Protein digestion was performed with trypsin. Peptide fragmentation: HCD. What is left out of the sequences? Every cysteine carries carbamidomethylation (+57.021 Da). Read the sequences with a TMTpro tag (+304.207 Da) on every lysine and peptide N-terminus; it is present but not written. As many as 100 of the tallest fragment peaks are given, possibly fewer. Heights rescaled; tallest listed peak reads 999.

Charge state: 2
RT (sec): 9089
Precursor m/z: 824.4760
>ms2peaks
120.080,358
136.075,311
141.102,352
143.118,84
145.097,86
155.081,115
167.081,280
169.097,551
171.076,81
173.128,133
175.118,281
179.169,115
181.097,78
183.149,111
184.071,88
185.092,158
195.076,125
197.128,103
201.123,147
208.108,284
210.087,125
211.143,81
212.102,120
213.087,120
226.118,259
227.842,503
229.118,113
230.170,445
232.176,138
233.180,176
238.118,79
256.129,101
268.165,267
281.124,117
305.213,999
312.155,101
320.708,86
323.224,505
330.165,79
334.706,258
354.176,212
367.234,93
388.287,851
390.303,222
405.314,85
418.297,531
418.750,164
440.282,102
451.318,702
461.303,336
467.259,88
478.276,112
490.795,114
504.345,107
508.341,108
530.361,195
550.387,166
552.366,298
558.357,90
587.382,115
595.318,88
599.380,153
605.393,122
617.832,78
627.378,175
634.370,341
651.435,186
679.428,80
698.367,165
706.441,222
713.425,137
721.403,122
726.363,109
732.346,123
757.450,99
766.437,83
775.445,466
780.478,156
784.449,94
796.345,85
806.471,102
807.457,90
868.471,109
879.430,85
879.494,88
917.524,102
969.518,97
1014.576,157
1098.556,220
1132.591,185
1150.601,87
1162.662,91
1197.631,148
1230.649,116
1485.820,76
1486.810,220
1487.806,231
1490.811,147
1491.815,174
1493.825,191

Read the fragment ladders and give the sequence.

The precursor appears at m/z 824.4760 with charge 2+; its neutral mass is 1646.937 Da.

y ions, from the C-terminus, starting at water plus a proton (19.018):
y1 451.318: +432.300 = K(+304.21)
y2 550.387: +99.069 = V
y3 679.428: +129.041 = E
y4 780.478: +101.050 = T
y6 1014.576: +234.098 = a gap that fits A + Y, or F + S, or H + P (order open)
y8 1230.649: +216.073 = a gap that fits D + T, or E + S (order open)
End of the y ladder to MH+: 417.30 = L/I with the terminal +304.21

b series, N-terminal end first, starting from the mass of a proton (1.007):
b1 418.297: +417.290 = L/I with the terminal +304.21
b3 634.370: +216.073 = a gap that fits D + T, or E + S (order open)
b4 721.403: +87.033 = S
b5 868.471: +147.068 = F
b6 969.518: +101.047 = T
b7 1098.556: +129.038 = E
b8 1197.631: +99.075 = V
Between the last b ion and the whole peptide (MH+ - H2O): 432.30 = K(+304.21)

Putting the steps together: L[216.073]SFTEVK. This is not a full sequence. Mass does not tell L from I, so L stands for either.

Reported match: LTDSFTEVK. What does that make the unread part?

The gap of 216.073 is TD, calculated 216.075.
Peptide mass: 1646.938 Da (calculated).

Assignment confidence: high, 99%
Assignments: 120.080: imm(F); 305.213: cleaved tag; 390.303: a1+; 418.297: b1+; 451.318: y1+; 550.387: y2+; 634.370: b3+; 679.428: y3+; 721.403: b4+; 780.478: y4+; 868.471: b5+; 969.518: b6+; 1014.576: y6+; 1098.556: b7+; 1197.631: b8+; 1230.649: y8+